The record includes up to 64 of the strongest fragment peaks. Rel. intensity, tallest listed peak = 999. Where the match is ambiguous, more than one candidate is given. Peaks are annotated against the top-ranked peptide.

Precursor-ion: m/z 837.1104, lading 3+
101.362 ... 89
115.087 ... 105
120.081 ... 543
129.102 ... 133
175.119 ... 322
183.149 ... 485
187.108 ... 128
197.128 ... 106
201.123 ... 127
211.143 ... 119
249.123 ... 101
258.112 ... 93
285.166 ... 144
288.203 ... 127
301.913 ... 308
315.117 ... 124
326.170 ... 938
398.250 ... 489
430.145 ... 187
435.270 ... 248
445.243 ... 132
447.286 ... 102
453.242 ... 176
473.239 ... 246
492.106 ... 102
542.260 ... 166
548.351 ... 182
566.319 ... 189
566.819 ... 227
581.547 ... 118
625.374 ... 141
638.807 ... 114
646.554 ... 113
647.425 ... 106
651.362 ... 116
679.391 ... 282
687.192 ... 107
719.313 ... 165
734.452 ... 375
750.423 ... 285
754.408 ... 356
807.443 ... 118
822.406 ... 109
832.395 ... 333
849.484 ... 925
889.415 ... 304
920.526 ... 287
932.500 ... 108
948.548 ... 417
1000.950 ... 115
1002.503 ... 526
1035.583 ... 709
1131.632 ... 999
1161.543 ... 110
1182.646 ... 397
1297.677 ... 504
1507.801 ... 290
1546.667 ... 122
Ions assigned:
mz,ion
175.119,y1
288.203,y2
435.270,y3
548.351,y4
647.425,y5
734.452,y6
849.484,y7
948.548,y8
1035.583,y9
1182.646,y10
1297.677,y11
1507.801,y13
754.408,y13^2+
398.250,b3
832.395,b7
889.415,b8
1002.503,b9
822.406,b15-NH3^2+
183.149,int. LP-CO
187.108,int. SV
211.143,int. LP
285.166,int. RQ
326.170,int. PLD
473.239,int. PLDF
120.081,imm. F
Top candidate: IRQPSC[Trioxidation]VGLPLDFSVDSVLFLR [very likely]
PTMs: trioxidation on C6 | Chemical formula: C112H181N29O34S | Precursor mass error: +1.9 ppm | Bonds covered: 15 of 21 | Protein match: Vitellogenin (AWC38_SpisGene2954, A0A2B4SSW5) | Location: 668-689 | Protein's organism: Stylophora pistillata | Precursor neutral mass: 2508.309 Da | Order not shown by the fragments: I1-Q3, P4-V7, P10-L11

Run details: Sample species: Stylophora pistillata. Sample conditions: material: skeleton (cleaned skeletal powder); treatment: BS3 cross-linking; extract: EDTA-insoluble skeletal organic matrix. The protein sample was treated with trypsin for digestion. For these measurements the instrument was Q Exactive HF.